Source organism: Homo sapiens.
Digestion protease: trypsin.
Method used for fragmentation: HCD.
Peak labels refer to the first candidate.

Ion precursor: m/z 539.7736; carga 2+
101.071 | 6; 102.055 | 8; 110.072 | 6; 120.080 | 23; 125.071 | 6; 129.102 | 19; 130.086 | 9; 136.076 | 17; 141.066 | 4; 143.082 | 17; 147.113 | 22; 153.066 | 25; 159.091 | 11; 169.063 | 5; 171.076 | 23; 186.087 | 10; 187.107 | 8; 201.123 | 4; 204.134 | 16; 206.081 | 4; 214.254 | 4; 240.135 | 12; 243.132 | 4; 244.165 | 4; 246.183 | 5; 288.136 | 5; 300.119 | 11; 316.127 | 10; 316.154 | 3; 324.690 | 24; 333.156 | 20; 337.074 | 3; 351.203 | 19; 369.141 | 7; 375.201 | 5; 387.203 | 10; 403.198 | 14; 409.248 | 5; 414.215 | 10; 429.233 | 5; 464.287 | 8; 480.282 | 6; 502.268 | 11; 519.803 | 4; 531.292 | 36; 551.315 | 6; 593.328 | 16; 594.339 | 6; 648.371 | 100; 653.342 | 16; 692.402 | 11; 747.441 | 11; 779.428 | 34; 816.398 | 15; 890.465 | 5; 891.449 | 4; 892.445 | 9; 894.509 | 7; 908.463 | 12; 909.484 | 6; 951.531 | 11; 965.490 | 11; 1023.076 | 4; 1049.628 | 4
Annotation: 147.113 y1; 204.134 y2; 351.203 y3; 464.287 y4; 593.328 y5; 692.402 y6; 779.428 y7; 908.463 y8; 965.490 y9; 171.076 b2; 300.119 b3; 129.102 y1-H2O; 130.086 y1-NH3; 187.107 y2-NH3; 890.465 y8-H2O; 891.449 y8-NH3; 153.066 b2-H2O; 369.141 b4-H2O; 143.082 a2; 429.233 internal SVEL; 102.055 Imm-E; 120.080 Imm-F
Rank 1: [+42.0106]-AGESVELFGK
Assignment confidence: high, 99%
Modifications: acetylation on the N-terminus; Elemental formula: C48H75N11O17; Precursor error: -1.5 ppm; Bonds covered: 9 of 9; Protein's organism: Homo sapiens; Stretches of unproven order: none